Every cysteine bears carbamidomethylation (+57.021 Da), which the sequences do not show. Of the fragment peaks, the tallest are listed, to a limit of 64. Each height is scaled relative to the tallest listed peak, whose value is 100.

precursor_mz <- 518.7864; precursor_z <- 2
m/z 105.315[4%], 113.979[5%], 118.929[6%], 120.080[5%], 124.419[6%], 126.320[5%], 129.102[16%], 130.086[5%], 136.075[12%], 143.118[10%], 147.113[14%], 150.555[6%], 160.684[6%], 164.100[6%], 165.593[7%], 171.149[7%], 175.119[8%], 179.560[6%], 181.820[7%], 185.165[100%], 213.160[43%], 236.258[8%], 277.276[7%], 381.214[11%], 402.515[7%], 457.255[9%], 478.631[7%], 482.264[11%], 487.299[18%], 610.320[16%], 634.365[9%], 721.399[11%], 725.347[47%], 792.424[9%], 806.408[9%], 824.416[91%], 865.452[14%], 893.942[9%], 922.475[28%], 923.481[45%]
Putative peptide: IVVDQTSFK
P(correct): 0.99
PTMs: none | Formula: C47H77N11O15 | Explained intensity: 63% | Bonds covered: 7 of 8 | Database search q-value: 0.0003 | Protein: Uncharacterized protein (Fjoh_3246, A5FEV3) | Location: 2351-2359 | Protein's organism: Flavobacterium johnsoniae | Measured neutral mass: 1035.558 Da | Order not fixed by the main ion series: S7-F8
Matched peaks: 147.11 -> y1 +K; 381.21 -> y3 +SF; 482.26 -> y4 +T; 610.32 -> y5 +Q; 725.35 -> y6 +D; 824.42 -> y7 +V; 923.48 -> y8 +V; 213.16 -> b2 +IV; 129.10 -> y1-H2O; 130.09 -> y1-NH3; 806.41 -> y7-H2O; 185.17 -> a2; 120.08 -> immonium F
Probably co-isolated: LGGSSFAQIR/2 at m/z 518.28, with 175.12 -> y1; 487.30 -> y4; 634.37 -> y5; 721.40 -> y6; 865.45 -> y8; 922.48 -> y9

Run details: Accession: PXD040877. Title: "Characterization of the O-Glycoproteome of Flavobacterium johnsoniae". Sample origin: Flavobacterium johnsoniae UW101. Sample details: strain: UW101; extract: SDS-PAGE gel bands, trypsin digest. The digest was prepared with trypsin. Instrument for these spectra: Orbitrap Fusion Lumos.